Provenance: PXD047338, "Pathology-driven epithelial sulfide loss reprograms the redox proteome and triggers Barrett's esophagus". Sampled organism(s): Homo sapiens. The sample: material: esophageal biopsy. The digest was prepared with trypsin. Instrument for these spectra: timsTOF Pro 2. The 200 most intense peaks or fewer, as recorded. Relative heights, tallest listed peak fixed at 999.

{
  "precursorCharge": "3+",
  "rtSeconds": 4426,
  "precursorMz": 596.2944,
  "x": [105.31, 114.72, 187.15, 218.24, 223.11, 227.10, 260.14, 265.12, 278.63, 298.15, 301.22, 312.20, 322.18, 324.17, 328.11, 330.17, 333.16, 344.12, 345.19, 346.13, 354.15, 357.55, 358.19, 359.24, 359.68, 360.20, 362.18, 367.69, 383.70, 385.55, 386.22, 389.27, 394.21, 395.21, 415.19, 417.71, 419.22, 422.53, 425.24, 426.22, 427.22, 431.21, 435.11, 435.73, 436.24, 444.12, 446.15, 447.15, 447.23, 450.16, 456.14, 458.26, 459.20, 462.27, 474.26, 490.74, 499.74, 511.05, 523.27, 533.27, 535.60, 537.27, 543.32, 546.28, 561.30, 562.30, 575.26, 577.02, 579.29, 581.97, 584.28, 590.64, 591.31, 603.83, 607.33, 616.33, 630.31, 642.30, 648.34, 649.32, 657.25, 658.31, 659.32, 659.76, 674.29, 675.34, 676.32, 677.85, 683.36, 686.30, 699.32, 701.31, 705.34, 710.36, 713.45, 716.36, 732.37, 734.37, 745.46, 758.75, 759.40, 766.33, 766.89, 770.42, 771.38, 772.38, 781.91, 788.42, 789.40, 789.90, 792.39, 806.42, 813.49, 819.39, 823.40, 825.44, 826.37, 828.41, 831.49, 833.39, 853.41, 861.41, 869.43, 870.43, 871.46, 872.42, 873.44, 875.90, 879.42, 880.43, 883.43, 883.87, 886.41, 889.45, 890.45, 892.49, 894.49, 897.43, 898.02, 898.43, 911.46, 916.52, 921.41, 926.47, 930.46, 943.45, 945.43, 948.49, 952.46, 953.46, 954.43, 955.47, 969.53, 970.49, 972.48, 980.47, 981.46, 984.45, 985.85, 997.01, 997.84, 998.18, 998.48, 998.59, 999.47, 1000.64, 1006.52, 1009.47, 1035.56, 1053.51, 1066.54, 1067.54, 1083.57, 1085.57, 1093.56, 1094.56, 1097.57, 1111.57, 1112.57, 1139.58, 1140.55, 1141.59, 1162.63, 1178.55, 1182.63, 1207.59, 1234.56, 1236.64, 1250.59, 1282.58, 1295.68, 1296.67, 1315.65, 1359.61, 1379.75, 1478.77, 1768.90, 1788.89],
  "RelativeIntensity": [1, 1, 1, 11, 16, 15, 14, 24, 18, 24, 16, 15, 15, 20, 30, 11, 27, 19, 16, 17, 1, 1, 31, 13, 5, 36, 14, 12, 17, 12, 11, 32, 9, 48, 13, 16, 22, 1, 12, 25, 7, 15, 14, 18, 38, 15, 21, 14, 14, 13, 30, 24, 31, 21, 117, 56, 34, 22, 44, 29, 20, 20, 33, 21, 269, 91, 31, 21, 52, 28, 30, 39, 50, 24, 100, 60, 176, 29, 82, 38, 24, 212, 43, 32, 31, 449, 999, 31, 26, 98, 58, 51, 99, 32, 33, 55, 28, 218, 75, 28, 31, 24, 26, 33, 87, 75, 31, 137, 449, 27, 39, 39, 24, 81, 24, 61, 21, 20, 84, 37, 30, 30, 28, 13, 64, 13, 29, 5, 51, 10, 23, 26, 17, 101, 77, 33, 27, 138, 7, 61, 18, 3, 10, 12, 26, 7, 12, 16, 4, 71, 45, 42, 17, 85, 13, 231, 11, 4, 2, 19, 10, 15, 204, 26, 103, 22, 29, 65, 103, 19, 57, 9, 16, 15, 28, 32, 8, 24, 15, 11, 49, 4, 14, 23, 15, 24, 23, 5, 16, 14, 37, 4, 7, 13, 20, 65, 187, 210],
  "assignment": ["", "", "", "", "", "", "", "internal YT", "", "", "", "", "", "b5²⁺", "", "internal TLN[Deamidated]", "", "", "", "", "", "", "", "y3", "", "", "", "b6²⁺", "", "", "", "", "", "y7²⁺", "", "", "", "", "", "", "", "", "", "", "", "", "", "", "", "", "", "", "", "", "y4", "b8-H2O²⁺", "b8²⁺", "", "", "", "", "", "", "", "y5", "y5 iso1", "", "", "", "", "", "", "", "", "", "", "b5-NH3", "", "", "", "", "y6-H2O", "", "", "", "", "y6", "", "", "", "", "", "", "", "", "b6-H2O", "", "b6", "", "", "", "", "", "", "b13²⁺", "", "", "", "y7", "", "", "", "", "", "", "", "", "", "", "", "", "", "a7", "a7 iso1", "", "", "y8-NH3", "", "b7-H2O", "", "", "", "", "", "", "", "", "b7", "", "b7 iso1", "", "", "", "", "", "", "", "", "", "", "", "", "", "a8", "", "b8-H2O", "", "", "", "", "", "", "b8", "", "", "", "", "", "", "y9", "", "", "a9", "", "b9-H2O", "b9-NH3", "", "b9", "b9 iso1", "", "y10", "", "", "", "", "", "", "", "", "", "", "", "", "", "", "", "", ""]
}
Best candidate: FKLEESYTLN[Deamidated]SDLAR, 0.95
Mass error: -9.6 ppm
Intensity explained: 42%
Neutral mass: 1785.861 Da